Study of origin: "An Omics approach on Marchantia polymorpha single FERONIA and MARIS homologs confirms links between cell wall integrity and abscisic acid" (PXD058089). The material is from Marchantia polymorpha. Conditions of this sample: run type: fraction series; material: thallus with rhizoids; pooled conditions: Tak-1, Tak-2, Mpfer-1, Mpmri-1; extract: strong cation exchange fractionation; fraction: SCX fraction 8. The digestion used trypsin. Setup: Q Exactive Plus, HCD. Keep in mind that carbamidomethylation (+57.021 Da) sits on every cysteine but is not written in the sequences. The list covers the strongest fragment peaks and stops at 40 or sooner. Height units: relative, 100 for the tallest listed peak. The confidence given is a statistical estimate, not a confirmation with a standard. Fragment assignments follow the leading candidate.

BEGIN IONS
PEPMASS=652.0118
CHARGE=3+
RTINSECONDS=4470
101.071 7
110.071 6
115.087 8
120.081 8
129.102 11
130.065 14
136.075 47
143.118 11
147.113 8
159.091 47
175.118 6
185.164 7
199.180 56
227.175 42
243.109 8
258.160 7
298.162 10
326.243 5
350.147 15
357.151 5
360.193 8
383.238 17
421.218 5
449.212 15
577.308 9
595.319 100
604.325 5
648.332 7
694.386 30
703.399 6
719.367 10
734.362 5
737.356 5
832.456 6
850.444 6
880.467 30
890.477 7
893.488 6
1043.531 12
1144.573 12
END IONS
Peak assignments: 101.071 -> imm. Q | 110.071 -> imm. H | 129.102 -> y(1)-H2O | 136.075 -> imm. Y | 147.113 -> y(1) | 159.091 -> imm. W | 199.180 -> a(2) | 227.175 -> b(2) | 243.109 -> int(NQ) | 298.162 -> y(5)++ | 326.243 -> b(3) | 350.147 -> int(YW) | 357.151 -> int(NNQ) | 383.238 -> y(3) | 449.212 -> int(VPDH) | 577.308 -> y(5)-H2O | 595.319 -> y(5) | 694.386 -> y(6) | 880.467 -> y(7) | 893.488 -> b(8)-H2O | 1043.531 -> y(8) | 1144.573 -> y(9)
Putative peptide: LLVNNQQTYWVPDHVK
How sure: very high
PTMs: none
Monoisotopic mass: 1953.0108 Da
Error: +1.4 ppm
Intensity explained: 79%
Order taken from the database: N4-Q7, P12-D13, H14-V15